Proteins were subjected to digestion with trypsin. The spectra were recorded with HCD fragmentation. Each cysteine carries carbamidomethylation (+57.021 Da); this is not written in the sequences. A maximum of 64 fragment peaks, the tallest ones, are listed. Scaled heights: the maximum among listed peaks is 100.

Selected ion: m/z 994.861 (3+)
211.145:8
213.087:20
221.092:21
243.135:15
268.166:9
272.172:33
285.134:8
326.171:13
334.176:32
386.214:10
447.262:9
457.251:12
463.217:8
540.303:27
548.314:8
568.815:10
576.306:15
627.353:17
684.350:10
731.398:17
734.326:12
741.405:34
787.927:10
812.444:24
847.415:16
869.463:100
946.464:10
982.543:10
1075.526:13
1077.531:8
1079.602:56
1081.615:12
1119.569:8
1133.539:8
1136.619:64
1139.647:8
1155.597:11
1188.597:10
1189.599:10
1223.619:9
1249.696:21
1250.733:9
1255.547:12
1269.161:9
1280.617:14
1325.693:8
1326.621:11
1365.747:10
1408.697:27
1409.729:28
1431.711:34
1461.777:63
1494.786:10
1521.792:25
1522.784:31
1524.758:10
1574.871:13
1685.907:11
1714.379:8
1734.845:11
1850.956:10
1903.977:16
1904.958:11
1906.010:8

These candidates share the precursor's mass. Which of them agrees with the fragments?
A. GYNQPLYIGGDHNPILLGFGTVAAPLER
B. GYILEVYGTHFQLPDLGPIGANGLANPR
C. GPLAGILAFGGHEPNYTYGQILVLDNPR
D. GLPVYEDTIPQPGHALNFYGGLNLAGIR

(B)

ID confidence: confident
Peaks accounted for:
| m/z | ion |
|---|---|
| 211.145 | int LP |
| 213.087 | int PD |
| 221.092 | b2 |
| 243.135 | int LE |
| 268.166 | int LGP |
| 272.172 | y2 |
| 285.134 | int HF |
| 326.171 | int LPD |
| 334.176 | b3 |
| 386.214 | y3 |
| 447.262 | b4 |
| 457.251 | y4 |
| 540.303 | y11²⁺ |
| 568.815 | y12²⁺ |
| 576.306 | b5 |
| 627.353 | y6 |
| 731.398 | y15²⁺ |
| 741.405 | y7 |
| 787.927 | y16²⁺ |
| 812.444 | y8 |
| 869.463 | y9 |
| 982.543 | y10 |
| 1077.531 | b20-NH3²⁺ |
| 1079.602 | y11 |
| 1136.619 | y12 |
| 1249.696 | y13 |
| 1280.617 | b11 |
| 1408.697 | b12 |
| 1461.777 | y15 |
| 1521.792 | b13 |
| 1522.784 | b13+i |
| 1574.871 | y16 |
| 1685.907 | y17-NH3 |
| 1903.977 | b17 |